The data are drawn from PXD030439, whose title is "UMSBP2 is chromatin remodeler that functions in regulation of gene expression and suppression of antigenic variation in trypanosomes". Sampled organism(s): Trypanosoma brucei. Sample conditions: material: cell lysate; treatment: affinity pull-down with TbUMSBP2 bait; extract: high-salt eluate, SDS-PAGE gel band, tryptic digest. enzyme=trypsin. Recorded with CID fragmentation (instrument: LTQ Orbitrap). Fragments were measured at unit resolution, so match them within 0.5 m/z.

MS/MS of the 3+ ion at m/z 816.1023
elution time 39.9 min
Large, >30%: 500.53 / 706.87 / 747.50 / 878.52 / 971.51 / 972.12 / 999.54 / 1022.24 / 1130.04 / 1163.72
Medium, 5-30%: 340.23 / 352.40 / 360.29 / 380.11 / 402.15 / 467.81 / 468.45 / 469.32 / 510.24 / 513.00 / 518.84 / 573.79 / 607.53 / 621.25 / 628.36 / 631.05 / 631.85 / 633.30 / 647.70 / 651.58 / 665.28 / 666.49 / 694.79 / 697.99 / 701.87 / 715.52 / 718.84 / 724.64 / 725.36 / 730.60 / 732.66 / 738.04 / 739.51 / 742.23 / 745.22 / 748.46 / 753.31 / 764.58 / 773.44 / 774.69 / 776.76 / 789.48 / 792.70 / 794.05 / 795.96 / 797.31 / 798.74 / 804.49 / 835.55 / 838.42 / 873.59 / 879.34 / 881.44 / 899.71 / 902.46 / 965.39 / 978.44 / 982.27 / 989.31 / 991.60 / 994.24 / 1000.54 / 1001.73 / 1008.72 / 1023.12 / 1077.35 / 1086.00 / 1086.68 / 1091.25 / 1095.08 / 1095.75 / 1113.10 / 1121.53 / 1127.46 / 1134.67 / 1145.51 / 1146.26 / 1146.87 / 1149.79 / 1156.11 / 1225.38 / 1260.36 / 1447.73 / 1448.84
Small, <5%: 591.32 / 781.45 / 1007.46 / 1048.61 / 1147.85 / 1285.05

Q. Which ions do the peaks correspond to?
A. y8++ or b10++ (500.53), y9++ (573.79), b13++ or y18+++ (724.64), y12++ (774.69), y14++ (873.59), b9-H2O+ (881.44), y7+ (902.46), y16++ (971.51), y8+ (999.54), y17++ (1022.24), y18++ (1086.00), y19++ (1130.04), b13+ (1447.73), b13+ M+1 (1448.84)

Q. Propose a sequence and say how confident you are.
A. TSSQTPVVVTHYFPPELIQFR - 99%

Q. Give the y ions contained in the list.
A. y7, y8, y9, y12, y14, y16, y17, y18 and y19.

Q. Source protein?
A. Uncharacterized protein (Tb08.29O4.240, Q57VP0), residues 129 to 149.